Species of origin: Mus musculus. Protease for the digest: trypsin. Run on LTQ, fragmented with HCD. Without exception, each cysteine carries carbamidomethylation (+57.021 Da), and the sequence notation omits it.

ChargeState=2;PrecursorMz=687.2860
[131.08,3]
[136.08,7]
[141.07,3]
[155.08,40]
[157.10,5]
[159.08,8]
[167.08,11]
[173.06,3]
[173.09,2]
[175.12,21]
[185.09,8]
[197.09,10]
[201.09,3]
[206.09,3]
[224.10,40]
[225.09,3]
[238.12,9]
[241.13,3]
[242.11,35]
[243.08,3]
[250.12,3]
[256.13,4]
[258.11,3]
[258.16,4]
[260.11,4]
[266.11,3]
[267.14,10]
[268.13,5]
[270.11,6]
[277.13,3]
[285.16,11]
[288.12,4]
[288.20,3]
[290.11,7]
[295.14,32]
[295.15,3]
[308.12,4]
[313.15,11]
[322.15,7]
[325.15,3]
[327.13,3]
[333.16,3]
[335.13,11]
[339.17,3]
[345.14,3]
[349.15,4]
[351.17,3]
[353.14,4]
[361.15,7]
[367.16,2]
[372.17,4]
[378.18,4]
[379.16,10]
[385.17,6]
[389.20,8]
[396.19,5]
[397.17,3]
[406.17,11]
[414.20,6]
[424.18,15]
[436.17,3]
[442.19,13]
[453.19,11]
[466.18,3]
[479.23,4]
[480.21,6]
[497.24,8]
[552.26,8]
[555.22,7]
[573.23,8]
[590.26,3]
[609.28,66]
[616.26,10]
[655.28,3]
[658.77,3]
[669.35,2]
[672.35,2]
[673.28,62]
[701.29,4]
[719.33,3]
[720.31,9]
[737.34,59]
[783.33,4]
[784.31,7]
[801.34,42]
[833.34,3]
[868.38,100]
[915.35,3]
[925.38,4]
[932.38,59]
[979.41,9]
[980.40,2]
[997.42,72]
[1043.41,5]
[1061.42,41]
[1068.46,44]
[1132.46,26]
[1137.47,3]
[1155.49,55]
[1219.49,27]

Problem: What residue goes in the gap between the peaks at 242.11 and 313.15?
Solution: They sit 71.04 apart, and that matches alanine (A) (residue mass 71.04).

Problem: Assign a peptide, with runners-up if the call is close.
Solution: GPSAEMQGYMM[Oxidation]R, probability 95%

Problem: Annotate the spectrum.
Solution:
868.38  y7-CH4SO
997.42  y8-CH4SO
609.28  y5-CH4SO
673.28  y5
932.38  y7
737.34  y6-CH4SO
1155.49  y10-CH4SO
1068.46  y9-CH4SO
801.34  y6
1061.42  y8
155.08  b2
224.10  b3-H2O
242.11  b3
295.14  b4-H2O
1219.49  y10
1132.46  y9
175.12  y1
424.18  b5-H2O
442.19  b5
453.19  y3
167.08  internal-PS-H2O
285.16  a4
313.15  b4
616.26  y4
238.12  internal-PSA-H2O
389.20  y3-CH4SO
185.09  internal-PS
552.26  y4-CH4SO
159.08  internal-SA
573.23  b6
784.31  y6-NH3
555.22  b6-H2O
322.15  y2
136.08  Imm-Y
414.20  a5
385.17  internal-PSAE
270.11  internal-SAE-H2O
1043.41  y8-H2O
157.10  internal-PS-CO
260.11  internal-MQ
258.16  y2-CH4SO
701.29  b7
288.12  internal-SAE
349.15  internal-QGY
256.13  internal-PSA
141.07  internal-SA-H2O
131.08  internal-SA-CO
658.77  y11++
915.35  y7-NH3
201.09  internal-AE
436.17  y3-NH3
173.09  internal-AE-CO

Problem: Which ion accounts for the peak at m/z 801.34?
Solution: The peak at m/z 801.34 comes from y6, that is, the last 6 residues (QGYMMR), charge 1+.

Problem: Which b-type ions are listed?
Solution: b2, b3, b4, b5, b6 and b7.